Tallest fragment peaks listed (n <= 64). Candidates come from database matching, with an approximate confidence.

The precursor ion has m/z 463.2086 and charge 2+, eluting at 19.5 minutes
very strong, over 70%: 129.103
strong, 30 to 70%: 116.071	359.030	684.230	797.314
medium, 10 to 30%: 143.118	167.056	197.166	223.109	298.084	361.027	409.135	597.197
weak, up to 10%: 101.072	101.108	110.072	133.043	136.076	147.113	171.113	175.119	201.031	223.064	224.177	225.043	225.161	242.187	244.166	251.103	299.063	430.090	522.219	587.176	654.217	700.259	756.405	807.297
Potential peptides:
- KLSPSDC(cam)P with a sodium ion in place of a proton (+21.982 Da); the site is not settled [90%]
Peak identities: {"a1": 101.108, "y1": 116.071, "imm C(cam)": 133.043, "b2-H2O": 224.177, "b2-NH3": 225.161, "b2": 242.187, "internal-SPSD(na)": 409.135, "y5": 597.197, "y6": 684.230, "y7": 797.314}

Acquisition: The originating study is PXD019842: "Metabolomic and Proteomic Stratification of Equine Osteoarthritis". Taxon: Equus caballus. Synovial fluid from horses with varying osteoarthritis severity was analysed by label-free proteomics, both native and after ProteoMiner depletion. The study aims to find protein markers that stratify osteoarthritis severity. Recorded for this sample: material: synovial fluid; extract: native (no depletion). Proteolysis: trypsin. Recorded on Q Exactive.